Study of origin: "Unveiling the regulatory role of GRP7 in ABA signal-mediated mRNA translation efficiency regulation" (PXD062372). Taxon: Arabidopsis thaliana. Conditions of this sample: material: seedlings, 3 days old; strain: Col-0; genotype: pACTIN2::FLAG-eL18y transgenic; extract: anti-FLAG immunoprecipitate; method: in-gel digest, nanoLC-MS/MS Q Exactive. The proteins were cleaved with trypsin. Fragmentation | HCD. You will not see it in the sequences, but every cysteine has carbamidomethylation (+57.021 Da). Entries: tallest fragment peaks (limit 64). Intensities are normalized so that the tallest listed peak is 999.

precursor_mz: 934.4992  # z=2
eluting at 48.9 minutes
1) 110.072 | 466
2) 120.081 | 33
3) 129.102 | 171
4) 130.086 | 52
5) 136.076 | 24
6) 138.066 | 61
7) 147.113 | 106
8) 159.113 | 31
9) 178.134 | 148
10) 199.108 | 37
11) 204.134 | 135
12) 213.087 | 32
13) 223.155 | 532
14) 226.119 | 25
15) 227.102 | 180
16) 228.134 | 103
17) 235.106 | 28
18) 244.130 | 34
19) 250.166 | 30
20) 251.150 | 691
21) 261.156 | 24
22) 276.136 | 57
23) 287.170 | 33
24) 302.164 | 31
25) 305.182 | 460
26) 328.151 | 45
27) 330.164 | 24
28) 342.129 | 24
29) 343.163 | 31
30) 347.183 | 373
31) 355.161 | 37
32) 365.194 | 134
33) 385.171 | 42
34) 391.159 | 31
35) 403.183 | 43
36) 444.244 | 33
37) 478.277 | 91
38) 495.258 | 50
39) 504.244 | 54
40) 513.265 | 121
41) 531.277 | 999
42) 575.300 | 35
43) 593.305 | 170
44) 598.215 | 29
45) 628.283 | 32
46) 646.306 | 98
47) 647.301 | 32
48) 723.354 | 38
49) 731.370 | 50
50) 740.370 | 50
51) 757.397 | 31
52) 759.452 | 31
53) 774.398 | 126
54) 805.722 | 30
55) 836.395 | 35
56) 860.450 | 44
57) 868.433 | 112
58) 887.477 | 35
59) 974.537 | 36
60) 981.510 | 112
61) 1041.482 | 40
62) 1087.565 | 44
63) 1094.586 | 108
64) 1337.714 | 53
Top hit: HLNLDFQLIKDPETGK (prob. 99%)
Modified residues: none
Monoisotopic mass: 1866.9840 Da
Mass error: -0.1 ppm
Explained intensity: 86%
Backbone bonds with an ion: 13 of 15
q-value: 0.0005
Neutral mass: 1866.984 Da
Residues the ladder does not order: H1-L2, P12-E13
Identified fragments: imm H = 110.072, imm F = 120.081, y1-H2O = 129.102, y1-NH3 = 130.086, y1 = 147.113, PE-CO internal = 199.108, y2 = 204.134, DP internal = 213.087, a2 = 223.155, PE internal = 227.102, LN internal = 228.134, KD internal = 244.130, b2 = 251.150, FQ internal = 276.136, y3-H2O = 287.170, y3 = 305.182, PET internal = 328.151, DPE internal = 342.129, NLD internal = 343.163, b3-H2O = 347.183, b3 = 365.194, PETG internal = 385.171, DFQ internal = 391.159, y8^2 = 444.244, b4 = 478.277, LDFQ internal = 504.244, y5-H2O = 513.265, y5 = 531.277, b5-H2O = 575.300, b5 = 593.305, y6 = 646.306, b6-NH3 = 723.354, b6 = 740.370, y7 = 774.398, b7 = 868.433, y8 = 887.477, b8 = 981.510, b9 = 1094.586, b11 = 1337.714